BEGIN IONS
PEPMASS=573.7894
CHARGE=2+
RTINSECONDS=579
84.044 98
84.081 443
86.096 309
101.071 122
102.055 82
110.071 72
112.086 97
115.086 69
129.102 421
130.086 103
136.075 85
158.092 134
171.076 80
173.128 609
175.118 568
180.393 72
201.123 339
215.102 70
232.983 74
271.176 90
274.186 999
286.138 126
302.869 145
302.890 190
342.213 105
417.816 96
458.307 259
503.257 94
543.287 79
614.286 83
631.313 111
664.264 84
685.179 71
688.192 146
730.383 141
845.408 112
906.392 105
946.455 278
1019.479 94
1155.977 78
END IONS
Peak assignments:
m/z 175.118: y1 +R
m/z 274.186: y2 +V
m/z 503.257: y5 +GGD
m/z 631.313: y6 +Q
m/z 730.383: y7 +V
m/z 845.408: y8 +D
m/z 946.455: y9 +T
m/z 201.123: b2 +TV
m/z 158.092: y1-NH3
m/z 614.286: y6-NH3
m/z 173.128: a2
m/z 215.102: internal-DV
m/z 84.044: immonium Q-NH3
m/z 101.071: immonium Q
m/z 112.086: immonium R-NH3
Rank 1: TVTDVQGGDVR
Conf.: 99%
Could also be: -
Modifications: none | Error: -3.0 ppm | Explained intensity: 53% | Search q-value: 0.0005 | Measured neutral mass: 1145.564 Da

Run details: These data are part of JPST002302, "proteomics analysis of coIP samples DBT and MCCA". The material is from Mus musculus. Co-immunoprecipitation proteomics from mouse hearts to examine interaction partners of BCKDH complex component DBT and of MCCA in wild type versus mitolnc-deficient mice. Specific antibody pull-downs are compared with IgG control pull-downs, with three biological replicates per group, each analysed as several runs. Sample details: genotype: wild type; treatment: anti-DBT antibody pull-down. Proteolysis: trypsin. Instrument: Q Exactive; fragmentation: HCD.